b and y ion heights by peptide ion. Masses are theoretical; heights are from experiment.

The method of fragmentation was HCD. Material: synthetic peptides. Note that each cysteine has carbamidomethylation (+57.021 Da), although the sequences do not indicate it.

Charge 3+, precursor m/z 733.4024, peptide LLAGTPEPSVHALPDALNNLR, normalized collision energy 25
MZ=175.119|INT=1 = y1+
MZ=227.175|INT=39 = b2+
MZ=288.203|INT=1 = y2+
MZ=298.213|INT=8 = b3+
MZ=355.234|INT=2 = b4+
MZ=456.282|INT=12 = b5+
MZ=456.749|INT=5 = y8++
MZ=513.291|INT=1 = y9++
MZ=516.289|INT=1 = y4+
MZ=551.798|INT=1 = b11++
MZ=587.317|INT=2 = b12++
MZ=617.339|INT=2 = y11++
MZ=629.373|INT=1 = y5+
MZ=643.859|INT=1 = b13++
MZ=682.377|INT=1 = b7+
MZ=700.410|INT=5 = y6+
MZ=710.389|INT=1 = y13++
MZ=749.899|INT=1 = b15++
MZ=758.915|INT=25 = y14++
MZ=815.437|INT=1 = y7+
MZ=823.436|INT=2 = y15++
MZ=871.963|INT=100 = y16++
MZ=912.490|INT=25 = y8+
MZ=922.487|INT=9 = y17++
MZ=950.997|INT=28 = y18++
MZ=986.516|INT=82 = y19++
MZ=1025.574|INT=5 = y9+
MZ=1043.058|INT=3 = y20++
MZ=1096.611|INT=4 = y10+
MZ=1173.626|INT=1 = b12+
MZ=1233.670|INT=5 = y11+
MZ=1286.710|INT=1 = b13+
MZ=1332.738|INT=1 = y12+
MZ=1516.823|INT=1 = y14+

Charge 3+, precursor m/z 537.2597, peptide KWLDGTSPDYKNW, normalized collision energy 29
MZ=205.097|INT=87 = y1+
MZ=319.140|INT=13 = y2+
MZ=411.693|INT=100 = y6++
MZ=428.266|INT=9 = b3+
MZ=447.235|INT=9 = y3+
MZ=455.209|INT=9 = y7++
MZ=600.314|INT=9 = b5+
MZ=610.298|INT=16 = y4+
MZ=701.362|INT=16 = b6+
MZ=703.341|INT=56 = b12++
MZ=725.325|INT=19 = y5+
MZ=788.394|INT=24 = b7+
MZ=822.378|INT=30 = y6+

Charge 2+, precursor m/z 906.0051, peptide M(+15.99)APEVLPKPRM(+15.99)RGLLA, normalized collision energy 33
MZ=219.080|INT=34 = b2+
MZ=316.133|INT=18 = b3+
MZ=445.175|INT=50 = b4+
MZ=529.346|INT=18 = y5+
MZ=544.244|INT=43 = b5+
MZ=577.845|INT=43 = y10++
MZ=634.387|INT=28 = y11++
MZ=657.328|INT=40 = b6+
MZ=683.921|INT=100 = y12++
MZ=796.969|INT=91 = y14++
MZ=832.482|INT=69 = y7+
MZ=832.487|INT=69 = y15++
MZ=861.481|INT=32 = b15++
MZ=1154.683|INT=43 = y10+

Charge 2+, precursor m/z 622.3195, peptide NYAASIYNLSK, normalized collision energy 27
MZ=147.113|INT=6 = y1+
MZ=234.145|INT=6 = y2+
MZ=278.114|INT=62 = b2+
MZ=347.229|INT=3 = y3+
MZ=349.151|INT=46 = b3+
MZ=412.729|INT=1 = y7++
MZ=420.188|INT=8 = b4+
MZ=461.272|INT=7 = y4+
MZ=507.220|INT=2 = b5+
MZ=565.298|INT=2 = y10++
MZ=620.304|INT=1 = b6+
MZ=624.335|INT=23 = y5+
MZ=737.419|INT=13 = y6+
MZ=783.367|INT=1 = b7+
MZ=824.451|INT=45 = y7+
MZ=895.488|INT=67 = y8+
MZ=897.410|INT=1 = b8+
MZ=966.525|INT=100 = y9+
MZ=1010.494|INT=1 = b9+
MZ=1097.526|INT=1 = b10+
MZ=1129.589|INT=1 = y10+

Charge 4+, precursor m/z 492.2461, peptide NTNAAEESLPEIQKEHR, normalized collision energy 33
MZ=175.119|INT=8 = y1+
MZ=216.098|INT=11 = b2+
MZ=285.161|INT=1 = y4++
MZ=312.178|INT=13 = y2+
MZ=330.141|INT=3 = b3+
MZ=346.189|INT=12 = y8+++
MZ=349.191|INT=1 = y5++
MZ=401.178|INT=16 = b4+
MZ=405.733|INT=8 = y6++
MZ=441.220|INT=7 = y3+
MZ=470.254|INT=7 = y7++
MZ=472.215|INT=7 = b5+
MZ=518.780|INT=100 = y8++
MZ=569.315|INT=11 = y4+
MZ=575.322|INT=7 = y9++
MZ=601.258|INT=4 = b6+
MZ=618.838|INT=8 = y10++
MZ=683.360|INT=5 = y11++
MZ=697.374|INT=14 = y5+
MZ=747.881|INT=2 = y12++
MZ=810.458|INT=14 = y6+
MZ=817.332|INT=2 = b8+
MZ=939.501|INT=7 = y7+
MZ=1036.553|INT=15 = y8+

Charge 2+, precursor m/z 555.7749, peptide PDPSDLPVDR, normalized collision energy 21
MZ=175.119|INT=2 = y1+
MZ=213.087|INT=41 = b2+
MZ=310.140|INT=1 = b3+
MZ=397.172|INT=1 = b4+
MZ=449.735|INT=100 = y8++
MZ=486.267|INT=9 = y4+
MZ=507.249|INT=10 = y9++
MZ=512.199|INT=7 = b5+
MZ=599.351|INT=9 = y5+
MZ=625.283|INT=5 = b6+
MZ=714.378|INT=2 = y6+
MZ=801.410|INT=3 = y7+
MZ=898.463|INT=41 = y8+
MZ=936.431|INT=1 = b9+
MZ=1013.490|INT=3 = y9+

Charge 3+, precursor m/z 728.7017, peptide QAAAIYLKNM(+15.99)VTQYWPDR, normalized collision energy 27
MZ=136.074|INT=12 = Y immonium
MZ=175.119|INT=24 = y1+
MZ=200.103|INT=34 = b2+
MZ=271.140|INT=23 = b3+
MZ=342.177|INT=18 = b4+
MZ=387.199|INT=65 = y3+
MZ=432.704|INT=2 = y6++
MZ=455.261|INT=8 = b5+
MZ=483.227|INT=6 = y7++
MZ=560.795|INT=6 = b10++
MZ=573.278|INT=48 = y4+
MZ=618.325|INT=6 = b6+
MZ=727.348|INT=33 = y11++
MZ=736.341|INT=52 = y5+
MZ=783.890|INT=40 = y12++
MZ=864.400|INT=37 = y6+
MZ=865.422|INT=100 = y13++
MZ=921.964|INT=39 = y14++
MZ=957.483|INT=33 = y15++
MZ=965.448|INT=65 = y7+
MZ=993.001|INT=46 = y16++
MZ=1028.520|INT=11 = y17++
MZ=1064.516|INT=10 = y8+
MZ=1325.594|INT=7 = y10+

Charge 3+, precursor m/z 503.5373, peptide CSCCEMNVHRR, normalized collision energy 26
MZ=175.119|INT=4 = y1+
MZ=234.643|INT=3 = y3++
MZ=248.070|INT=14 = b2+
MZ=284.177|INT=2 = y4++
MZ=341.199|INT=4 = y5++
MZ=406.719|INT=14 = y6++
MZ=408.101|INT=3 = b3+
MZ=471.240|INT=15 = y7++
MZ=551.256|INT=60 = y8++
MZ=631.271|INT=100 = y9++
MZ=674.787|INT=70 = y10++

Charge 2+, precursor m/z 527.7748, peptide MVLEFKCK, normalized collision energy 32
MZ=147.113|INT=33 = y1+
MZ=231.116|INT=54 = b2+
MZ=307.143|INT=24 = y2+
MZ=344.200|INT=5 = b3+
MZ=412.720|INT=32 = y6++
MZ=435.238|INT=11 = y3+
MZ=462.255|INT=16 = y7++
MZ=473.243|INT=4 = b4+
MZ=582.307|INT=38 = y4+
MZ=711.349|INT=34 = y5+
MZ=824.433|INT=100 = y6+
MZ=908.437|INT=2 = b7+
MZ=923.502|INT=16 = y7+

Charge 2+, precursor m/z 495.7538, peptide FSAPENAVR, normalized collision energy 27
MZ=175.119|INT=4 = y1+
MZ=235.108|INT=14 = b2+
MZ=274.187|INT=1 = y2+
MZ=306.145|INT=2 = b3+
MZ=343.185|INT=65 = y6++
MZ=345.224|INT=2 = y3+
MZ=378.704|INT=26 = y7++
MZ=459.267|INT=10 = y4+
MZ=588.310|INT=9 = y5+
MZ=685.363|INT=100 = y6+
MZ=756.400|INT=38 = y7+
MZ=843.432|INT=28 = y8+

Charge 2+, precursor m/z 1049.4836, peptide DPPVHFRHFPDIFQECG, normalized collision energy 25
MZ=493.171|INT=2 = y4+
MZ=615.812|INT=2 = b10++
MZ=753.324|INT=2 = y6+
MZ=845.383|INT=2 = y13++
MZ=867.431|INT=3 = b14++
MZ=931.952|INT=3 = b15++
MZ=943.444|INT=4 = y15++
MZ=965.403|INT=4 = y8+
MZ=986.495|INT=1 = b8+
MZ=991.970|INT=100 = y16++
MZ=1112.472|INT=2 = y9+
MZ=1133.564|INT=2 = b9+
MZ=1230.617|INT=2 = b10+
MZ=1345.644|INT=2 = b11+
MZ=1552.700|INT=2 = y12+

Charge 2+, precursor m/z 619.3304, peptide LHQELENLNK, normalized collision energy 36
MZ=147.113|INT=32 = y1+
MZ=251.150|INT=100 = b2+
MZ=261.156|INT=31 = y2+
MZ=311.171|INT=2 = b5++
MZ=374.240|INT=9 = y3+
MZ=379.209|INT=19 = b3+
MZ=488.283|INT=12 = y4+
MZ=508.251|INT=17 = b4+
MZ=562.788|INT=24 = y9++
MZ=617.325|INT=4 = y5+
MZ=621.336|INT=6 = b5+
MZ=730.409|INT=9 = y6+
MZ=750.378|INT=12 = b6+
MZ=859.452|INT=14 = y7+
MZ=864.421|INT=19 = b7+
MZ=977.505|INT=2 = b8+
MZ=987.511|INT=21 = y8+